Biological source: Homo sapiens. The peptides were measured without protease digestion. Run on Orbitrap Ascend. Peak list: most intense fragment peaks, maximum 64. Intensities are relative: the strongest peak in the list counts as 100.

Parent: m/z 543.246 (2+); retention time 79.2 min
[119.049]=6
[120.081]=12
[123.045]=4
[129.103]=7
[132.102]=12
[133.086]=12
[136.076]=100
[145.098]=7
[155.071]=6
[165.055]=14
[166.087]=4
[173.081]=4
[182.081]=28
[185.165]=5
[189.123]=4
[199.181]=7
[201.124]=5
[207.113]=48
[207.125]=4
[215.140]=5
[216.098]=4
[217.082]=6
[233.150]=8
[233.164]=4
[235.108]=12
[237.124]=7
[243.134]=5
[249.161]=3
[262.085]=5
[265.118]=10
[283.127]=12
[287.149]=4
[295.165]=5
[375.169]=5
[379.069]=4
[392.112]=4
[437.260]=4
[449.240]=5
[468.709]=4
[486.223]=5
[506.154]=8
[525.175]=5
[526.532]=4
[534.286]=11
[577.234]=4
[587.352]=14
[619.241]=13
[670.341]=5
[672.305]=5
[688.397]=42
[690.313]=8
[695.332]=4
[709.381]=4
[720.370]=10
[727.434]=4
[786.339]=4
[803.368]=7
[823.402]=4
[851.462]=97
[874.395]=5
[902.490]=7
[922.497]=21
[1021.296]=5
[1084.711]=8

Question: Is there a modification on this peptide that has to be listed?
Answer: Yes, it bears oxidation on M3.

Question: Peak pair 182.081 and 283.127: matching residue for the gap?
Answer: Difference 101.046, in line with threonine (T) (residue mass 101.048).

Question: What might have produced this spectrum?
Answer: DEM(+15.99)NILATY
Confidence in the match: 0.99
Alternatives: none in contention

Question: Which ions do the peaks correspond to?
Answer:
m/z 136.076: Y immonium
m/z 182.081: y1
m/z 619.241: b5
m/z 283.127: y2
m/z 265.118: y2-H2O
m/z 506.154: b4
m/z 803.368: b7
m/z 217.082: a2
m/z 449.240: y4-H2O
m/z 375.169: internal-M(+15.99)NI
m/z 823.402: y7-H2O
m/z 786.339: b7-NH3
m/z 392.112: b3

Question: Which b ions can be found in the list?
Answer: b3, b4, b5 and b7.

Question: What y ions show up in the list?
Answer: y1 and y2.